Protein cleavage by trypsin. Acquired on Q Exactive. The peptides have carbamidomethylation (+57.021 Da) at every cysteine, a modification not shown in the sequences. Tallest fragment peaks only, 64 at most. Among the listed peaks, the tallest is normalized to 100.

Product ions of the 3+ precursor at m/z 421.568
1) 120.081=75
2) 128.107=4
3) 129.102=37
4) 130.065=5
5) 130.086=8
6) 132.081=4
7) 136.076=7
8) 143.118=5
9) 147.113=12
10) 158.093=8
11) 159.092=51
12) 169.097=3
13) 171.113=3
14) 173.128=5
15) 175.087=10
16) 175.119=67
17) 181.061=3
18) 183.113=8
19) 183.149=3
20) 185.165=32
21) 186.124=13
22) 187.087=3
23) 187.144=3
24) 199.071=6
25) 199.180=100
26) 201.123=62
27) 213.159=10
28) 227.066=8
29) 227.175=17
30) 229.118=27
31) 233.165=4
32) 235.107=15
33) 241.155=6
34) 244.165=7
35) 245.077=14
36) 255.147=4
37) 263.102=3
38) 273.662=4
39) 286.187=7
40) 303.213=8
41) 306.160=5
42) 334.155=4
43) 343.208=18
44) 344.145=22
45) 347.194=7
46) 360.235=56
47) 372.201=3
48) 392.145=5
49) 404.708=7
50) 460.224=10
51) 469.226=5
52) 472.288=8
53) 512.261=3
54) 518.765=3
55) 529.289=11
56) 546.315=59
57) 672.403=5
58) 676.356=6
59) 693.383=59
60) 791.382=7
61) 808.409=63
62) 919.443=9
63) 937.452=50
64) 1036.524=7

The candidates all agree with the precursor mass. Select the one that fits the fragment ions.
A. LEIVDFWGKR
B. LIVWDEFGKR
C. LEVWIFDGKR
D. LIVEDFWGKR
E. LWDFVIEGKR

Answer: D (LIVEDFWGKR). Ion types: b and y; matched: 9 for A, 8 for B, 3 for C, 14 for D and 3 for E.

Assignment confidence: confident
Peak annotations: y1 (175.119), y2 (303.213), y3 (360.235), y4 (546.315), y4(2+) (273.662), y5 (693.383), y5(2+) (347.194), y6 (808.409), y6(2+) (404.708), y7 (937.452), y7(2+) (469.226), y8 (1036.524), y8(2+) (518.765), b2 (227.175), y1-NH3 (158.093), y2-NH3 (286.187), y3-NH3 (343.208), y4-NH3 (529.289), y5-NH3 (676.356), y6-NH3 (791.382), y7-H2O (919.443), y7-H2O(2+) (460.224), a2 (199.180), int. IV-CO (185.165), int. GK (186.124), int. VE-CO (201.123), int. IV (213.159), int. ED-H2O (227.066), int. VE (229.118), int. DF-CO (235.107), int. ED (245.077), int. DF (263.102), int. FW-CO (306.160), int. FW (334.155), int. VED (344.145), int. WGK (372.201), int. EDF (392.145), imm. F (120.081), imm. W (159.092)